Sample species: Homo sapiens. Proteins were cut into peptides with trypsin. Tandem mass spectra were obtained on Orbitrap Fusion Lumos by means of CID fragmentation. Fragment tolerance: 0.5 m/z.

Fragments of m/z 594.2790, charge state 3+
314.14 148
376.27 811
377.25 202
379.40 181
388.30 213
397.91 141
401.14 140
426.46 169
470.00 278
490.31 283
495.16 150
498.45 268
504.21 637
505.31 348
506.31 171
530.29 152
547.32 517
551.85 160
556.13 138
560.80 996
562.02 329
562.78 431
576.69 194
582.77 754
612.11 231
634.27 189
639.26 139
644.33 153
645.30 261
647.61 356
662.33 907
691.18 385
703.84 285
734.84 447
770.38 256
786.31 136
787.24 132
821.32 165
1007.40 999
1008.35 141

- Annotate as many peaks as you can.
  376.27  y1
734.84  y12^2
691.18  y11^2
647.61  y10^2
470.00  y6^2 or b5-H2O
498.45  y7^2
612.11  y9^2
377.25  y1 iso1
634.27  y3
426.46  y5^2
314.14  b3
397.91  y4^2
401.14  b4
786.31  b8

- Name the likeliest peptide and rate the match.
  [+42.0106]-AEASSANLGSGC[+57.0215]EEK[+229.1629]
P(correct): 0.99